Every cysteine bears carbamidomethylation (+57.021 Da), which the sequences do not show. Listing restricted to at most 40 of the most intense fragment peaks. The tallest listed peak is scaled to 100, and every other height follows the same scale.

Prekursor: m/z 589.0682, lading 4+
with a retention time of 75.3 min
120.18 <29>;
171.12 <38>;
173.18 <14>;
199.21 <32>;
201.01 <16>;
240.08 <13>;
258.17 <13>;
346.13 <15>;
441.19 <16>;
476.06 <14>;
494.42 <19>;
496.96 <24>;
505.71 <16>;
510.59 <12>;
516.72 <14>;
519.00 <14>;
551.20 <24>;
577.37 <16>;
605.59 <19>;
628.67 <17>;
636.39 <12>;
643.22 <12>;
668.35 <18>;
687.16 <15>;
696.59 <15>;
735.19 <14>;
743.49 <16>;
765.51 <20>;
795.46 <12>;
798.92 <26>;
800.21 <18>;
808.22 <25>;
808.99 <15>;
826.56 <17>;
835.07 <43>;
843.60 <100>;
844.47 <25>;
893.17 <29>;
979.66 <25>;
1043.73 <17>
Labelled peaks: 668.35 (y5), 1043.73 (y8 +LFD), 628.67 (y10(2+) +LV), 743.49 (y12(2+) +DD), 808.22 (y13(2+) +E), 893.17 (y15(2+) +VA), 199.21 (b2 +VV), 798.92 (y13-H2O(2+)), 171.12 (a2), 843.60 (y14(2+) or b16(2+)), 120.18 (Imm-F)
Candidates:
1. VVLGSLVAEDDLVLFDRNNHK: 0.90
PTMs: none; Elemental formula: C104H169N29O33; Theoretical neutral mass: 2352.2438 Da; Precursor error: -0.0 ppm; Precursor neutral mass: 2352.244 Da

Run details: The origin of the sample is Methylorubrum extorquens PA1. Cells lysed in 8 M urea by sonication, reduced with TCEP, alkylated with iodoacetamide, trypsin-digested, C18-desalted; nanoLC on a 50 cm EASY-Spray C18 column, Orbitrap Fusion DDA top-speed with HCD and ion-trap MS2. The sample: strain: PA1; material: bacterial cells. Protease used: trypsin. MS/MS on Orbitrap Fusion, fragmentation by HCD. Fragment tolerance: 0.5 m/z.